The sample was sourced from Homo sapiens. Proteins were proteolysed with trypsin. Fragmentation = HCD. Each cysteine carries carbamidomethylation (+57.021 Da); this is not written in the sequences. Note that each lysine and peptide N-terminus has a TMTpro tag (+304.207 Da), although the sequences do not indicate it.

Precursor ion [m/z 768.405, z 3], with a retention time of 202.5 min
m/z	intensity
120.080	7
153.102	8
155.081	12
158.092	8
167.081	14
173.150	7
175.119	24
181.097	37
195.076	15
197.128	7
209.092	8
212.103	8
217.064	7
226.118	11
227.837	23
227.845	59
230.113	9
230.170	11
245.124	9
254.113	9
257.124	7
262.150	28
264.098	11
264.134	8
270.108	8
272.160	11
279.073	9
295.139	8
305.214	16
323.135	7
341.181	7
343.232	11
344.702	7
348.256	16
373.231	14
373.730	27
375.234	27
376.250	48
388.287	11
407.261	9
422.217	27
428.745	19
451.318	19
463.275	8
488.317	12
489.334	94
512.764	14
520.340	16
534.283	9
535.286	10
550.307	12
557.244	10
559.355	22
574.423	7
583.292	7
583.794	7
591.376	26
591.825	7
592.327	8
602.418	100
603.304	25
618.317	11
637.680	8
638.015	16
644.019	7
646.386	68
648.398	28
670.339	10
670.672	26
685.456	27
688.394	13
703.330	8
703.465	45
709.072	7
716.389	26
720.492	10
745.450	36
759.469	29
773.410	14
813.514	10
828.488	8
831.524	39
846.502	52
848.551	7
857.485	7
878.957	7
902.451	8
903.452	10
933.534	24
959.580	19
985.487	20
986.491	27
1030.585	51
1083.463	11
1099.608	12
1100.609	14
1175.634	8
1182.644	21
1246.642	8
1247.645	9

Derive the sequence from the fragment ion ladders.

The uncharged mass of the precursor at m/z 768.405 (3+) is 2302.193 Da.

y ladder as read from the C-terminus, with water plus a proton (19.018) as the base:
y1 175.119: +156.101 = R
y2 262.150: +87.031 = S
y3 375.234: +113.084 = L/I
y4 488.317: +113.083 = L/I
y5 559.355: +71.038 = A
y6 646.386: +87.031 = S
y7 759.469: +113.083 = L/I
y8 846.502: +87.033 = S
y9 933.534: +87.032 = S
y10 1030.585: +97.051 = P
Remaining mass between the last y ion and MH+: 1272.62 = an unread stretch

The b series goes from the N-terminus, and its starting value is a proton (1.007):
b1 376.250: +375.243 = A with the terminal +304.21
b2 489.334: +113.084 = L/I
b3 602.418: +113.084 = L/I
b4 703.465: +101.047 = T
b5 831.524: +128.059 = Q
b6 959.580: +128.056 = Q

Across the two ladders, b 959.580 to the complement of y 1030.585: 314.04 = an unread stretch

Sequence with mass gaps: ALLTQQ[314.04]PSSLSALLSR. Read L as L or I.

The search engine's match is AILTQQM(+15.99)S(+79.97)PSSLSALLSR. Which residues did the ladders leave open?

314.04 Da is M(+15.99)S(+79.97), whose residues add up to 314.034.
Peptide mass: 2302.193 Da (calculated).

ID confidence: 99%
Annotated peaks:
175.119	y1 +R
262.150	y2 +S
375.234	y3 +L
488.317	y4 +L
559.355	y5 +A
646.386	y6 +S
759.469	y7 +L
846.502	y8 +S
933.534	y9 +S
1030.585	y10 +P
376.250	b1 +A
489.334	b2 +I
602.418	b3 +L
703.465	b4 +T
831.524	b5 +Q
959.580	b6 +Q
158.092	y1-NH3
245.124	y2-NH3
828.488	y8-H2O
1099.608	y11-H3PO4
550.307	y11-H3PO4 2+
1246.642	y12-H3PO4
685.456	b4-H2O
813.514	b5-H2O
1175.634	b8-H3PO4
348.256	a1
574.423	a3
212.103	internal-TQ-H2O
230.113	internal-TQ
257.124	internal-QQ
272.160	internal-LSA
305.214	tag ion
1100.609	y11-H3PO4 isotope
1247.645	y12-H3PO4 isotope